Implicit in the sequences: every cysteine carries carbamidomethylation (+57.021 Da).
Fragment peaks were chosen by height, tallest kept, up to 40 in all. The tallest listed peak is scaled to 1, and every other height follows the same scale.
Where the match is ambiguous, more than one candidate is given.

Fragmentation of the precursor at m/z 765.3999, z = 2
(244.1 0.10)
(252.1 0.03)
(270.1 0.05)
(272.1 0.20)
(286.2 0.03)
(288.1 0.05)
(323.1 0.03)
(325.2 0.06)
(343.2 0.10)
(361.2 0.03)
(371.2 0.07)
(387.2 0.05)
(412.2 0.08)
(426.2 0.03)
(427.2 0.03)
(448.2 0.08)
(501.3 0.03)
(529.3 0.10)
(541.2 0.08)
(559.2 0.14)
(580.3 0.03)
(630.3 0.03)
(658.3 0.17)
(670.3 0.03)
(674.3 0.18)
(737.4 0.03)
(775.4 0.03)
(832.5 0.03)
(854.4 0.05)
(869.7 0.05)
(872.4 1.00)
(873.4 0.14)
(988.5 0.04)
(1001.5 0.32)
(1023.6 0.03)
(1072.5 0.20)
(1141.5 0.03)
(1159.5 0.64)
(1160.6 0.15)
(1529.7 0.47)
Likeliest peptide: SSLLSRMPEPSTPK
Conf.: likely
Other possibilities: VKAMEVDVEERPK (long shot)
More than one sequence is compatible with the scan.
Peak labels under the best match: y(2) 244.1; y(5) 529.3; y(6) 658.3; b(3) 288.1; b(7) 775.4; b(8) 872.4; b(9) 1001.5; b(9)²⁺ 501.3; y(7)-H2O 737.4; b(3)-H2O 270.1; b(8)-H2O 854.4; b(10)-NH3²⁺ or b(10)-H2O²⁺ 541.2; b(8)+i 873.4

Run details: Protease: trypsin. Fragment tolerance: 0.5 m/z.